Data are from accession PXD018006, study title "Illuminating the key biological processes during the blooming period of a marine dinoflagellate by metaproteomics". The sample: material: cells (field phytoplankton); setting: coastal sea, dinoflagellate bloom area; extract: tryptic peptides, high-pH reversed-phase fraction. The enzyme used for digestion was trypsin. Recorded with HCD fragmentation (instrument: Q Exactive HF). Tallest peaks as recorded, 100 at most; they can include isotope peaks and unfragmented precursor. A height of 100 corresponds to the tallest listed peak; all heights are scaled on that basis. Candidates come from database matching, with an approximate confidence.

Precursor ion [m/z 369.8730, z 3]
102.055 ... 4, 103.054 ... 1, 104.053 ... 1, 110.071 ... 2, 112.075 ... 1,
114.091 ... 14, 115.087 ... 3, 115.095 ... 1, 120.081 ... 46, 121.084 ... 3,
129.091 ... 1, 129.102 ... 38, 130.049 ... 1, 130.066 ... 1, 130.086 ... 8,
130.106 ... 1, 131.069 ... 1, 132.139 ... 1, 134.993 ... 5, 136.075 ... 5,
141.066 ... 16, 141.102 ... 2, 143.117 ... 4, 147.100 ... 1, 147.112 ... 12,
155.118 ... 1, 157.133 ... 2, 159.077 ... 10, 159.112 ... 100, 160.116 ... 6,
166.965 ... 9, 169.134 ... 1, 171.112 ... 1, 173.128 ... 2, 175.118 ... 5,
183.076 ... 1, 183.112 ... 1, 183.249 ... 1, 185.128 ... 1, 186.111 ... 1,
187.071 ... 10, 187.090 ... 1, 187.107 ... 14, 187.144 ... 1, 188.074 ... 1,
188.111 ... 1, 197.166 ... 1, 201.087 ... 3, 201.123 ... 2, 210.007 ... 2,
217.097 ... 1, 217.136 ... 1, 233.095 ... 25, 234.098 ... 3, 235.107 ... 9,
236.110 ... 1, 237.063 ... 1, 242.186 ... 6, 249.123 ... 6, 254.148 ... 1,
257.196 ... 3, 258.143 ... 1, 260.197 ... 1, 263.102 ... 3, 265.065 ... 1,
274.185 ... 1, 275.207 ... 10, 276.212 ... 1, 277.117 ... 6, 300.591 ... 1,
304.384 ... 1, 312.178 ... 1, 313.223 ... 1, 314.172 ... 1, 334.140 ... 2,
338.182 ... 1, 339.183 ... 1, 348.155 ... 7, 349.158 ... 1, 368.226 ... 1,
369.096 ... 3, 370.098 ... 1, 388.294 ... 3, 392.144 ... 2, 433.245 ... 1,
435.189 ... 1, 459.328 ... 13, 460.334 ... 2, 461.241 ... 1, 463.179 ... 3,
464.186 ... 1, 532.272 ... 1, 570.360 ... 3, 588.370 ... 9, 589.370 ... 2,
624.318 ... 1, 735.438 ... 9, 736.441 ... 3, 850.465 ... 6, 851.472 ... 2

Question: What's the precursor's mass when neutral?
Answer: 1106.597 Da, the result of (m/z minus 1.00728) times 3.

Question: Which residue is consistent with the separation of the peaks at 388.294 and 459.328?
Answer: A residue mass of 71.037, that of alanine (A), matches the observed gap of 71.034.

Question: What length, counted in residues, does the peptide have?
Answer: 10 amino acid residues.

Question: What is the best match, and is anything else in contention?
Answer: SVADFEALKK, 99%

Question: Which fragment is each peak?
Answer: 147.112 = y1+ +K | 275.207 = y2+ +K | 388.294 = y3+ +L | 459.328 = y4+ +A | 588.370 = y5+ +E | 735.438 = y6+ +F | 368.226 = y6++ | 850.465 = y7+ +D | 187.107 = b2+ +SV | 258.143 = b3+ +A | 129.102 = y1-H2O+ | 130.086 = y1-NH3+ | 257.196 = y2-H2O+ | 570.360 = y5-H2O+ | 159.112 = a2+ | 143.117 = internal-VA-CO | 157.133 = internal-AL-CO | 159.077 = internal-AD-CO | 171.112 = internal-VA | 183.076 = internal-EA-H2O | 185.128 = internal-AL | 187.071 = internal-AD | 201.087 = internal-EA | 235.107 = internal-DF-CO | 242.186 = internal-LK | 249.123 = internal-FE-CO | 263.102 = internal-DF | 277.117 = internal-FE | 313.223 = internal-ALK | 314.172 = internal-EAL | 334.140 = internal-ADF | 348.155 = internal-FEA | 392.144 = internal-DFE | 461.241 = internal-FEAL | 463.179 = internal-ADFE | 102.055 = imm. E | 120.081 = imm. F | 121.084 = imm. F isotope | 160.116 = a2+ isotope | 188.111 = b2+ isotope | 236.110 = internal-DF-CO isotope | 276.212 = y2+ isotope | 349.158 = internal-FEA isotope | 460.334 = y4+ isotope | 464.186 = internal-ADFE isotope | 589.370 = y5+ isotope | 736.441 = y6+ isotope | 851.472 = y7+ isotope

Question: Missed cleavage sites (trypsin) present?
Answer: The count is 1, after K9.

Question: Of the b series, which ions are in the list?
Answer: b2 and b3.